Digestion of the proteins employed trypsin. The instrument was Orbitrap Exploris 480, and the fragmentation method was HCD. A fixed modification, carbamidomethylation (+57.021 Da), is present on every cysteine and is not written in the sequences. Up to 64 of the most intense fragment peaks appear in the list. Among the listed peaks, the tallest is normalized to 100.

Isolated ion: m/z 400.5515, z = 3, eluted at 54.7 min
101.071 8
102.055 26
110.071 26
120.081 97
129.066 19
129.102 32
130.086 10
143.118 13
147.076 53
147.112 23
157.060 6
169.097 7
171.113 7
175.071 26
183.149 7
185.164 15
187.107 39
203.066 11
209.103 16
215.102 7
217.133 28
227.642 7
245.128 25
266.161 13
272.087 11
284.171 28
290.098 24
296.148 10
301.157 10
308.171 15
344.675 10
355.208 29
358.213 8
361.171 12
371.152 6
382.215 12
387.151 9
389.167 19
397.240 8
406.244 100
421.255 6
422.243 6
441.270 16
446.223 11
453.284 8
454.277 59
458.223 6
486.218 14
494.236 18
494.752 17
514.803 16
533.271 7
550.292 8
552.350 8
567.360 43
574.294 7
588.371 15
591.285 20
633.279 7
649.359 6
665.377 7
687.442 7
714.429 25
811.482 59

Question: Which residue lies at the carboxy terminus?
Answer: It is lysine (K).

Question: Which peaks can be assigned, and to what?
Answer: 147.112 -> y1 +K; 284.171 -> y2 +H; 355.208 -> y3 +A; 454.277 -> y4 +V; 227.642 -> y4 2+; 567.360 -> y5 +I; 714.429 -> y6 +F; 811.482 -> y7 +P; 406.244 -> y7 2+; 175.071 -> b2 +SS; 290.098 -> b3 +D; 389.167 -> b4 +V; 486.218 -> b5 +P; 129.102 -> y1-H2O; 130.086 -> y1-NH3; 266.161 -> y2-H2O; 157.060 -> b2-H2O; 272.087 -> b3-H2O; 371.152 -> b4-H2O; 147.076 -> a2; 361.171 -> a4; 458.223 -> a5; 143.118 -> internal VA-CO; 171.113 -> internal VA; 187.107 -> internal DV-CO; 203.066 -> internal SD; 209.103 -> internal AH; 215.102 -> internal DV; 217.133 -> internal PF-CO; 245.128 -> internal PF; 308.171 -> internal VAH; 358.213 -> internal PFI; 421.255 -> internal IVAH; 665.377 -> internal PFIVAH; 110.071 -> imm(H); 120.081 -> imm(F)

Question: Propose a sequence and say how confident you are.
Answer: SSDVPFIVAHK, 99%

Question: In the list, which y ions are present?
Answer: y1, y2, y3, y4, y5, y6 and y7.

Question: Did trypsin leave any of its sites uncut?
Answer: No site was missed.